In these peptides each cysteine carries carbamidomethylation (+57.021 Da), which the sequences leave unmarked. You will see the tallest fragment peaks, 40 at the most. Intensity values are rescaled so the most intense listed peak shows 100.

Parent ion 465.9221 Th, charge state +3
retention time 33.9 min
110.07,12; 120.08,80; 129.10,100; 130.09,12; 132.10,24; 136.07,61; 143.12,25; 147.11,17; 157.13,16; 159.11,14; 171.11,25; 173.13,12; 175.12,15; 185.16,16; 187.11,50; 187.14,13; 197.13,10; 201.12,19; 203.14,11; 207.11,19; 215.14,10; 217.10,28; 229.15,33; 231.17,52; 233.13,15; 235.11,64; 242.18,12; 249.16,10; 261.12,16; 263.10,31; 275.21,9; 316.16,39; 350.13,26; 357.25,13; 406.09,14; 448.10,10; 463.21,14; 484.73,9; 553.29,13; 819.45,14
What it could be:
#1 ENPYILIYDKK (prob. 50%)
#2 another sequence or form (prob. 50%)
Precursor neutral mass: 1394.744 Da
Annotation:
* 129.10 = y1-H2O
* 130.09 = y1-NH3
* 136.07 = imm(Y)
* 147.11 = y1
* 187.11 = y3-NH3++
* 275.21 = y2
* 553.29 = y4

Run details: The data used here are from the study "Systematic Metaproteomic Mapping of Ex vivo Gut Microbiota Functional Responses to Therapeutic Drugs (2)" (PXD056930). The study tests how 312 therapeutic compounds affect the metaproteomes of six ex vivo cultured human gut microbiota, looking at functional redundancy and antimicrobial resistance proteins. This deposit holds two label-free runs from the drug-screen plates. Recorded for this sample: organism: human gut metagenome; material: feces (ex vivo cultured gut microbiota). Cleaved with trypsin. Instrument: Orbitrap Exploris 480; fragmentation: HCD.